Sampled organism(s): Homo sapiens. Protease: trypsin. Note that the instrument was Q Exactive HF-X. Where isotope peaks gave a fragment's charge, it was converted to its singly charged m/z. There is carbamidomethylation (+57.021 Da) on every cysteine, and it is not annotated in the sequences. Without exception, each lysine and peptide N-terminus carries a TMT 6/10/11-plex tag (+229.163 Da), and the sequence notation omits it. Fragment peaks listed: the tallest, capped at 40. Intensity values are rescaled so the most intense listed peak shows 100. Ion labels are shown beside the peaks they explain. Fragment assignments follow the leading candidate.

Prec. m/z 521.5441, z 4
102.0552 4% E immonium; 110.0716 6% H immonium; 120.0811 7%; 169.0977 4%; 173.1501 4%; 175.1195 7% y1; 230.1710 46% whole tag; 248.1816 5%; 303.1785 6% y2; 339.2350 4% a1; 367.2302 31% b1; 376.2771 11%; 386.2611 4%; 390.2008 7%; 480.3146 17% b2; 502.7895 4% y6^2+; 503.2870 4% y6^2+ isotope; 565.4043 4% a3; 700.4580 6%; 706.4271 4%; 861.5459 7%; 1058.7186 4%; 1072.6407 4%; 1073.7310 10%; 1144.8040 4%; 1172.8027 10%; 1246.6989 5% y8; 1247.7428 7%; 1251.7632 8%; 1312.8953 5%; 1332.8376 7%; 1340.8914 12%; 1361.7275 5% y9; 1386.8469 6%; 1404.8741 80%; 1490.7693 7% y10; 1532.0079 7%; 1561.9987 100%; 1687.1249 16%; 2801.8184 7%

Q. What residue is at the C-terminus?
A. The residue is arginine (R).

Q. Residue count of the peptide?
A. The peptide has 13 residues.

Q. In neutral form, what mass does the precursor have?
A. Using (m/z − 1.00728) × 4, the mass is 2082.147 Da.

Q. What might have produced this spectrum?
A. HIIEDEIKQSEQR
Est. probability: 0.99